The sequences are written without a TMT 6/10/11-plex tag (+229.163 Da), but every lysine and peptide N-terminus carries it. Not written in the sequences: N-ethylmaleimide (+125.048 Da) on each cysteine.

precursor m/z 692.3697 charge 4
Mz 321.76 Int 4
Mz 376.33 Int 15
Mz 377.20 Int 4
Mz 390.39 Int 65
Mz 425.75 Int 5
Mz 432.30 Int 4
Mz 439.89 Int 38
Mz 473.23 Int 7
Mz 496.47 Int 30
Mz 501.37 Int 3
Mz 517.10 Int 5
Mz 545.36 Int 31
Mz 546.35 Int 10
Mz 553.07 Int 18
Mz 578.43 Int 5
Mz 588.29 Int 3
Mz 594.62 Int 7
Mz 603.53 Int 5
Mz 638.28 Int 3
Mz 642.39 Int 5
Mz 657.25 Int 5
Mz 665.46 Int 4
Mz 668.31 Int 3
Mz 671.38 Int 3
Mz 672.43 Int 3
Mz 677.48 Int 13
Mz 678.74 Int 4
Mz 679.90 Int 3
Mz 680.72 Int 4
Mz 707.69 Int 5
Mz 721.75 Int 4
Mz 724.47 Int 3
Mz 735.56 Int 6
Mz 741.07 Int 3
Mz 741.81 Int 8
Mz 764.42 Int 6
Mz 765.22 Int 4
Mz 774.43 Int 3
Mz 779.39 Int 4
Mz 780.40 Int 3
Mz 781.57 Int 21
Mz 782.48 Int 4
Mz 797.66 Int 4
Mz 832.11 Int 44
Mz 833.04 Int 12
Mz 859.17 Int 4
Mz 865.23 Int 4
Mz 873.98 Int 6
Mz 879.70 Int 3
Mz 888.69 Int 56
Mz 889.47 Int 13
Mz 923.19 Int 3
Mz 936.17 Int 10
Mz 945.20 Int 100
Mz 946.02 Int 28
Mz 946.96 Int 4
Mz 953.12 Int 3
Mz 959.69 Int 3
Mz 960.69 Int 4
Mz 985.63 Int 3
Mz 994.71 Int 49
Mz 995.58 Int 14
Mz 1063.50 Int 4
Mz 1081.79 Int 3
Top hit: TTIPHVLLTWRPAGMEEEVSDR
ID confidence: near certain
Could also be: none
Modified residues: only the fixed ones | Formula: C119[13C]4H197N32[15N]O37S | Precursor error: +4.5 ppm | Matched intensity: 64% | Backbone bonds with an ion: 9 of 21 | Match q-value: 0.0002 | Residues whose order the peaks leave open: T1-I3, W10-R11, P12-E17, E18-R22
Interpreted peaks:
- 390.39: b5 2+
- 439.89: b6 2+
- 496.47: b7 2+
- 545.36: b3
- 546.35: b3 13C
- 553.07: b8 2+
- 642.39: b4
- 774.43: b11 2+
- 781.57: y13 2+
- 832.11: y14 2+
- 888.69: y15 2+
- 936.17: y16-H2O 2+
- 945.20: y16 2+
- 994.71: y17 2+
- 1081.79: b17 2+

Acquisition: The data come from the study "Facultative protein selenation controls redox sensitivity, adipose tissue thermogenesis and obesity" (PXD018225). The analysed material came from Mus musculus. Protein digestion was performed with trypsin. Setup: LTQ Orbitrap Velos, CID. Fragments were measured at unit resolution, so match them within 0.5 m/z.